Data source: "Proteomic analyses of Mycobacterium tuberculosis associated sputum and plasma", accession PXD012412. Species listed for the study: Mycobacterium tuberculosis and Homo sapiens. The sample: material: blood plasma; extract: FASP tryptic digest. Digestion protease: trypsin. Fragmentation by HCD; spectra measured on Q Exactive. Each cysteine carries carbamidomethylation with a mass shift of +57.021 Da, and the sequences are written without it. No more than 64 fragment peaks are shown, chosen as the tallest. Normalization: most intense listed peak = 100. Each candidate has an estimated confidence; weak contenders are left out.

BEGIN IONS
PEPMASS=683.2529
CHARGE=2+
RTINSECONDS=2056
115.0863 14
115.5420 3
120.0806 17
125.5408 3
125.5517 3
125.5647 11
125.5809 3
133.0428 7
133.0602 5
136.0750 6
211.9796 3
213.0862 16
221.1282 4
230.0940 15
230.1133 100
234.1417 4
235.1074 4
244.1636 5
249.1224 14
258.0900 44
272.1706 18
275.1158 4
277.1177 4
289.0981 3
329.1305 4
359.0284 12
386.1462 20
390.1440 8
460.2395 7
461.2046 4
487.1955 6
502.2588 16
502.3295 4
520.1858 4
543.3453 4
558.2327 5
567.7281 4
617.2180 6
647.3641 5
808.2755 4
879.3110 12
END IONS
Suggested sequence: FDPCQCAPCPN
Assignment confidence: near certain, 99%
Other candidates: none close
Elemental formula: C55H80N16O19S3; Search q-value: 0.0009; Taxon: Homo sapiens; Precursor neutral mass: 1364.491 Da; Cleavage: one end was not made by the enzyme; Residues whose order the peaks leave open: F1-C4, Q5-C6
Ions assigned: 230.11 = y2 | 258.09 = int. PC | 386.15 = int. PCQ | 120.08 = imm(F) | 213.09 = y2-NH3 | 230.09 = int. PC-CO | 879.31 = b7 | 390.14 = y3 | 133.04 = imm(C(cam)) | 617.22 = int. PCQCA | 487.20 = y4 | 133.06 = y1 | 558.23 = y5 | 520.19 = b4 | 235.11 = a2 | 808.28 = b6 | 289.10 = int. CQ